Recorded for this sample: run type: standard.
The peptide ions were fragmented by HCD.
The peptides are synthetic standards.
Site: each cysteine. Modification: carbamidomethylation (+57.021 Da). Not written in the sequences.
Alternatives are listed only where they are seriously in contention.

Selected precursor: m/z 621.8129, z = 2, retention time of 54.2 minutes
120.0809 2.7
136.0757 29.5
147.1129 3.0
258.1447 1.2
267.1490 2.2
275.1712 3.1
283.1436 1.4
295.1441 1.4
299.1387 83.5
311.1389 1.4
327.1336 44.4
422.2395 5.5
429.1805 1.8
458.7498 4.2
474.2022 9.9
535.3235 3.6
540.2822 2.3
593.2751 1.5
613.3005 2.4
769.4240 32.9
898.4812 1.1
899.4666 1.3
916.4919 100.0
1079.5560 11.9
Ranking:
- YYFFSLFQK, probability 99%
Formula: C65H83N11O14 | Error: -0.7 ppm | Matched intensity: 99% | Backbone bonds with an ion: 7 of 8
Marked peaks:
147.11 y1+
275.17 y2+
422.24 y3+
535.32 y4+
769.42 y6+
916.49 y7+
458.75 y7++
1079.56 y8+
540.28 y8++
327.13 b2+
474.20 b3+
258.14 y2-NH3+
898.48 y7-H2O+
899.47 y7-NH3+
299.14 a2+
613.30 prec-NH3++
267.15 internal-FF-CO
283.14 internal-YF-CO
295.14 internal-FF
311.14 internal-YF
120.08 Imm-F
136.08 Imm-Y